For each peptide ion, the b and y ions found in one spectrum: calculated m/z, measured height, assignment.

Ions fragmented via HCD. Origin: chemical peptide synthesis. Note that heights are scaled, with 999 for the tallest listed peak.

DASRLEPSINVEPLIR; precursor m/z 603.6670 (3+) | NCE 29
175.119=80 y1
187.071=30 b2
249.674=130 y4(2+)
288.203=30 y2
336.669=30 b6(2+)
363.729=10 y6(2+)
385.196=40 b7(2+)
401.287=30 y3
420.751=20 y7(2+)
428.712=40 b8(2+)
430.204=10 b4
485.254=80 b9(2+)
498.340=999 y4
542.275=130 b10(2+)
543.289=40 b5
569.335=70 y10(2+)
591.809=140 b11(2+)
627.382=599 y5
656.331=20 b12(2+)
672.331=500 b6
704.857=20 b13(2+)
726.451=300 y6
811.965=30 y14(2+)
840.494=549 y7
856.416=529 b8
953.578=30 y8
969.500=270 b9
1040.610=30 y9
1083.543=250 b10
1182.611=30 b11
1311.654=30 b12

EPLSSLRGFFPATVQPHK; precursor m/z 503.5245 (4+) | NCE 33
147.113=120 y1
191.116=10 y3(2+)
227.103=20 b2
237.138=10 y6(3+)
284.172=200 y2
304.679=40 y5(2+)
355.203=90 y6(2+)
381.224=999 y3
390.722=30 y7(2+)
439.248=579 y8(2+)
462.254=60 y12(3+)
494.267=50 b9(2+)
499.949=20 y13(3+)
509.283=170 y4
512.782=50 y9(2+)
528.960=40 y14(3+)
557.970=70 y15(3+)
567.801=20 b10(2+)
595.665=10 y16(3+)
608.352=300 y5
651.846=10 b12(2+)
692.878=20 y12(2+)
709.399=829 y6
780.436=430 y7
792.936=90 y14(2+)
836.452=140 y15(2+)
877.489=470 y8
941.520=30 y17(2+)
987.526=20 b9

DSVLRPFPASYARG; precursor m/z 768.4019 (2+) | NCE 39
203.066=170 b2
232.140=50 y2
302.135=240 b3
303.178=50 y3
361.185=50 y7(2+)
408.224=20 b7(2+)
415.219=50 b4
456.751=40 b8(2+)
466.241=40 y4
492.269=10 b9(2+)
535.785=30 b10(2+)
553.273=70 y5
561.296=50 y10(2+)
571.320=230 b5
617.838=40 y11(2+)
624.310=40 y6
667.372=30 y12(2+)
668.373=10 b6
710.888=649 y13(2+)
721.363=360 y7
730.886=80 b13(2+)
815.441=180 b7
868.431=80 y8
965.484=999 y9
983.531=70 b9
1070.563=140 b10
1233.626=30 b11
1304.663=20 b12

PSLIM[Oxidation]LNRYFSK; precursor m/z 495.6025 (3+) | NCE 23
185.092=333 b2
594.316=333 y9(2+)
650.858=500 y10(2+)
694.374=999 y11(2+)

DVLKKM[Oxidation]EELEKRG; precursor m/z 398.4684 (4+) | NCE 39
215.103=121 b2
232.140=182 y2
301.685=182 y5(2+)
360.235=999 y3
366.210=61 b6(2+)
421.896=61 y10(3+)
430.727=61 y7(2+)
459.590=91 y11(3+)
489.278=757 y4
504.245=91 y8(2+)
568.292=242 y9(2+)
602.362=484 y5
632.340=182 y10(2+)
731.405=212 y6
860.447=272 y7
1007.483=61 y8

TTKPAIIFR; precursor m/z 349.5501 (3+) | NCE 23
175.119=60 y1
203.103=40 b2
218.139=140 y3(2+)
250.147=30 b5(2+)
274.681=30 y4(2+)
306.689=20 b6(2+)
322.187=649 y2
331.198=10 b3
358.726=90 y6(2+)
422.774=140 y7(2+)
435.271=999 y3
473.298=70 y8(2+)
499.287=320 b5
548.355=90 y4
612.372=260 b6
619.393=30 y5
716.445=300 y6

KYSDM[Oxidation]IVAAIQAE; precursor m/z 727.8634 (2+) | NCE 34
148.060=739 y1
219.098=669 y2
292.166=20 b2
347.156=250 y3
377.676=60 b6(2+)
379.198=20 b3
427.210=320 b7(2+)
460.240=40 y4
462.728=430 b8(2+)
494.225=60 b4
498.247=230 b9(2+)
554.789=40 b10(2+)
602.314=20 y6
641.260=90 b5
654.337=40 b12(2+)
754.344=250 b6
853.412=300 b7
924.450=470 b8
995.487=999 b9
1108.571=330 b10
1236.629=40 b11

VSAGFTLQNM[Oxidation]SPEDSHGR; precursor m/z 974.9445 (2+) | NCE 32
175.119=120 y1
187.108=60 b2
232.140=380 y2
258.145=20 b3
315.166=100 b4
369.199=210 y3
456.231=769 y4
462.235=80 b5
563.282=100 b6
571.258=260 y5
573.236=30 y10(2+)
637.265=50 y11(2+)
676.366=70 b7
693.807=120 y12(2+)
700.301=70 y6
744.331=100 y13(2+)
797.354=999 y7
804.425=60 b8
817.865=60 y14(2+)
846.376=150 y15(2+)
881.894=120 y16(2+)
884.386=709 y8
918.468=30 b9
925.410=120 y17(2+)
1031.421=260 y9
1145.464=599 y10
1273.523=440 y11
1386.607=290 y12
1487.654=200 y13
1634.723=20 y14
1691.744=20 y15
1717.749=20 b16

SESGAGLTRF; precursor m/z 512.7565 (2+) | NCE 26
166.086=30 y1
217.082=519 b2
304.114=100 b3
322.187=30 y2
332.692=20 y6(2+)
361.135=20 b4
404.719=90 y8(2+)
423.235=140 y3
430.217=30 b9(2+)
432.173=70 b5
469.241=10 y9(2+)
489.194=10 b6
536.319=70 y4
593.341=450 y5
664.378=150 y6
721.399=290 y7
808.431=999 y8
859.427=20 b9

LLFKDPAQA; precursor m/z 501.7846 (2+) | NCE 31
218.114=220 y2
227.175=819 b2
289.151=60 y3
357.713=60 b6(2+)
386.203=539 y4
501.230=120 y5
502.339=340 b4
617.366=390 b5
629.325=170 y6
714.419=90 b6
776.394=999 y7
785.456=629 b7
889.478=150 y8